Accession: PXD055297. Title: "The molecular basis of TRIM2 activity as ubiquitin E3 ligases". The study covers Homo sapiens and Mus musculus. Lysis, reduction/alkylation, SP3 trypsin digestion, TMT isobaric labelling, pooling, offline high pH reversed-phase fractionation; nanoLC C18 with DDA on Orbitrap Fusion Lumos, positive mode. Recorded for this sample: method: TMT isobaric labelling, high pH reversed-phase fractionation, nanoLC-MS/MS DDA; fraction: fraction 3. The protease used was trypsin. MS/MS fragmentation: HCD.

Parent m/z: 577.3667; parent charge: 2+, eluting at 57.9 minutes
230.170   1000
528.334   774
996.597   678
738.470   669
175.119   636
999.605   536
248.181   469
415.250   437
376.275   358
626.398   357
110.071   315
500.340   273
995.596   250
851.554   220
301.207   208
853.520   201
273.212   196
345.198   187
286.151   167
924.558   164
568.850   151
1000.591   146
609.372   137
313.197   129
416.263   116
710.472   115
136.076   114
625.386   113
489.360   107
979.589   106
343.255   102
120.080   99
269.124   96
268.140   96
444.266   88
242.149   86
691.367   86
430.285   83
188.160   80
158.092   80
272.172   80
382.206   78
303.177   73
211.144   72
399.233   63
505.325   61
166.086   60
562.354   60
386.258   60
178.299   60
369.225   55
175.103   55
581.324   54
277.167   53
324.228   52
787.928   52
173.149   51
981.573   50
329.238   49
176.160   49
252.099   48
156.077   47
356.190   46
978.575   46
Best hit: (tmt)-ANLPLLQR (99%)
Elemental formula: C49[13C]4H93N14[15N]O13 | Mass error: +0.6 ppm | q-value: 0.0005 | Order not shown by the fragments: none
Identified fragments:
230.170   1000 "whole tag"
528.334   774 "b3"
996.597   678 "none"
738.470   669 "b5"
175.119   636 "y1"
999.605   536 "none"
248.181   469 "none"
415.250   437 "b2"
376.275   358 "none"
626.398   357 "y5"
110.071   315 "none"
500.340   273 "a3"
995.596   250 "none"
851.554   220 "b6"
301.207   208 "b1"
853.520   201 "y7"
273.212   196 "a1"
345.198   187 "none"
286.151   167 "y2-17"
924.558   164 "none"
568.850   151 "p-17(2+)"
1000.591   146 "none"
609.372   137 "y5-17"
313.197   129 "none"
416.263   116 "y3"
710.472   115 "a5"
136.076   114 "none"
625.386   113 "b4"
489.360   107 "none"
979.589   106 "none"
343.255   102 "none"
120.080   99 "none"
269.124   96 "none"
268.140   96 "none"
444.266   88 "none"
242.149   86 "LQ internal"
691.367   86 "none"
430.285   83 "none"
188.160   80 "none"
158.092   80 "y1-17"
272.172   80 "none"
382.206   78 "none"
303.177   73 "y2"
211.144   72 "LP internal"
399.233   63 "y3-17"
505.325   61 "none"
166.086   60 "none"
562.354   60 "none"
386.258   60 "none"
178.299   60 "none"
369.225   55 "none"
175.103   55 "none"
581.324   54 "none"
277.167   53 "none"
324.228   52 "LPL internal"
787.928   52 "none"
173.149   51 "none"
981.573   50 "none"
329.238   49 "none"
176.160   49 "none"
252.099   48 "none"
156.077   47 "none"
356.190   46 "none"
978.575   46 "none"